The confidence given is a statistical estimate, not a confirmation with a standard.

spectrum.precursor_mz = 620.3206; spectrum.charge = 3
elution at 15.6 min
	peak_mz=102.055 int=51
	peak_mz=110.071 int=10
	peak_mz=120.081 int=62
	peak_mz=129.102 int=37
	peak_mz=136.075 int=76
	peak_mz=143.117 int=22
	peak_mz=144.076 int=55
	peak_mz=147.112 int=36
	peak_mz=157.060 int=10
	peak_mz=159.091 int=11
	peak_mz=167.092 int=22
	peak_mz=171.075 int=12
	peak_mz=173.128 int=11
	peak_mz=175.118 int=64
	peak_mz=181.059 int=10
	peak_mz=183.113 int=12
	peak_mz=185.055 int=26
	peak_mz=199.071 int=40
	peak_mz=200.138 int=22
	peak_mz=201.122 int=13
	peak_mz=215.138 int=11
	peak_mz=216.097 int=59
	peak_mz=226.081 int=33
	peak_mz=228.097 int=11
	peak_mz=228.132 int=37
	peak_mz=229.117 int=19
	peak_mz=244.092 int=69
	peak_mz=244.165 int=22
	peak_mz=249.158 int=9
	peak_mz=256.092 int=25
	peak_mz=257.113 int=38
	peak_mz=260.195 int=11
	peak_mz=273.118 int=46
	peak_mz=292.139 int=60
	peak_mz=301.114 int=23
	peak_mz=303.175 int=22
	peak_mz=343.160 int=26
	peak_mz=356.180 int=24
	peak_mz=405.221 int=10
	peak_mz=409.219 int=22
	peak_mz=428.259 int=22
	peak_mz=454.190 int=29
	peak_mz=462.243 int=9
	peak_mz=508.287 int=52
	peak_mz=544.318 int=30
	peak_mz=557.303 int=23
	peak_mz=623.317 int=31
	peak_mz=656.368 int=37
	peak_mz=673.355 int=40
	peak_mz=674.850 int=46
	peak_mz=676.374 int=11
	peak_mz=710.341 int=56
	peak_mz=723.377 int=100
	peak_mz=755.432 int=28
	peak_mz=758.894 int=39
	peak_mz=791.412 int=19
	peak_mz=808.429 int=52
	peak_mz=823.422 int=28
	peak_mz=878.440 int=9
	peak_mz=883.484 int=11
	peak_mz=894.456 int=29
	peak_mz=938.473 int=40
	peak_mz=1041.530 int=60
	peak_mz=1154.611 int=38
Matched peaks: 102.055 (imm. E) | 110.071 (imm. H) | 120.081 (imm. F) | 136.075 (imm. Y) | 173.128 (internal-IS-28) | 175.118 (y1) | 183.113 (internal-IS-18) | 201.122 (internal-IS) | 216.097 (a2) | 226.081 (b2-18) | 229.117 (internal-EV) | 244.092 (b2) | 292.139 (internal-PH[Carbamidomethyl]) | 343.160 (b3) | 405.221 (internal-PH[Carbamidomethyl]I) | 409.219 (y3) | 462.243 (internal-VAPH[Carbamidomethyl]) | 508.287 (y4) | 623.317 (y5) | 674.850 (y11(2+)) | 710.341 (y6) | 723.377 (y12(2+)) | 758.894 (y13(2+)) | 808.429 (y14(2+)) | 823.422 (y7) | 894.456 (y8) | 1041.530 (y9) | 1154.611 (y10)
Hits:
  NEVAPH[Carbamidomethyl]IFAISDVAYR - 0.90
Mods: carbamidomethylation on H6
Molecular formula: C84H127N23O25
Error: +1.4 ppm
Bonds covered: 13 of 15
Source protein: Myosin-2 heavy chain (mhcA, P08799)
Position in protein: 149-164
Species: Dictyostelium discoideum
Measured neutral mass: 1857.940 Da
Stretches of unproven order: N1-E2, A14-Y15

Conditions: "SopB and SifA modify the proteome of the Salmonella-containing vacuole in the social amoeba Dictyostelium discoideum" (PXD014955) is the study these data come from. The study's record names Dictyostelium discoideum and Salmonella enterica subsp. enterica serovar Typhimurium str. 14028S. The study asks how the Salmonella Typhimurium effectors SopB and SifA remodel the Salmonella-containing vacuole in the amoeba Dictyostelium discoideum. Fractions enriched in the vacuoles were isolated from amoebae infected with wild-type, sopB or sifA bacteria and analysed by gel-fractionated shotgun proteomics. Experimental condition: fraction: gel slice 3. Digested with trypsin. MS/MS on Q Exactive, fragmentation by HCD.